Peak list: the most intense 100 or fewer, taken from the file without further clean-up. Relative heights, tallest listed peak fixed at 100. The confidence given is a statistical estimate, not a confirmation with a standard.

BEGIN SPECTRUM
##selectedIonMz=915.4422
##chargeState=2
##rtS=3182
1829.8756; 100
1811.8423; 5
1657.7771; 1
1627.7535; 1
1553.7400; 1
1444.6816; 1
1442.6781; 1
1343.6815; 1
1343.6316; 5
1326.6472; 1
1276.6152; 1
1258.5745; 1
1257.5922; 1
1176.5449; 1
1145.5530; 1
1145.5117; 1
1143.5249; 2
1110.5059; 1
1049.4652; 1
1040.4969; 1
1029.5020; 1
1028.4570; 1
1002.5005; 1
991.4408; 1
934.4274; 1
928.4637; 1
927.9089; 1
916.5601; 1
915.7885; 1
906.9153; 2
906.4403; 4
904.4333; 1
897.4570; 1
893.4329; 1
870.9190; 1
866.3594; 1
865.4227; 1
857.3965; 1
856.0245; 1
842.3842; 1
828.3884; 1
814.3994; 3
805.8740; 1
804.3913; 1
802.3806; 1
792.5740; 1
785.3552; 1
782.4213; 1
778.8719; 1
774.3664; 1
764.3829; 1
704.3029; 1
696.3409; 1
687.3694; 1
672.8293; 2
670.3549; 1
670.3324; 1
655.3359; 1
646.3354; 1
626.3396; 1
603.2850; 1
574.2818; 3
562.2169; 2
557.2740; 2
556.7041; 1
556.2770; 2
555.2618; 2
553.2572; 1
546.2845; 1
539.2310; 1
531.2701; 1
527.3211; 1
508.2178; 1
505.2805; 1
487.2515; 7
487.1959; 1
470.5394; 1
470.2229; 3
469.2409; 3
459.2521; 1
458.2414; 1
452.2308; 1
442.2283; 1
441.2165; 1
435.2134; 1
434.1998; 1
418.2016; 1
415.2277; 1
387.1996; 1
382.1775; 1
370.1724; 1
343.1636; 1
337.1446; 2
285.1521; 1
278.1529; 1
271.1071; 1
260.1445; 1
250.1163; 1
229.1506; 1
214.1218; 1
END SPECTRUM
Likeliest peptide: TTANVSLDMDKVNYMK (confident)
Modified residues: none
Chemical formula: C77H128N20O27S2
Backbone bonds with an ion: 14 of 15
Fragment matches: y2-H2O = 260.1445, y2 = 278.1529, b4-H2O = 370.1724, y3 = 441.2165, a5 = 459.2521, b5-H2O = 469.2409, b5-NH3 = 470.2229, b5 = 487.2515, int. VNYM = 508.2178, a6 = 546.2845, y4 = 555.2618, b6-H2O = 556.2770, b6 = 574.2818, b7-NH3 = 670.3324, b7 = 687.3694, y13 2+ = 778.8719, y6 = 782.4213, b8-NH3 = 785.3552, b8 = 802.3806, y14-NH3 2+ = 805.8740, y14 2+ = 814.3994, b15 2+ = 842.3842, y7 = 897.4570, p-H2O 2+ = 906.4403, p-NH3 2+ = 906.9153, y9 = 1143.5249, b11 = 1176.5449, b12-H2O = 1257.5922, b12-NH3 = 1258.5745, y11 = 1343.6316, y12 = 1442.6781, y14 = 1627.7535, p = 1829.8756

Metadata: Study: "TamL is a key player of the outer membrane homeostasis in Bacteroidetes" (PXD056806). The material is from Flavobacterium johnsoniae. Recorded for this sample: medium: CYE medium. The digesting enzyme was trypsin. Spectra were acquired on timsTOF Pro.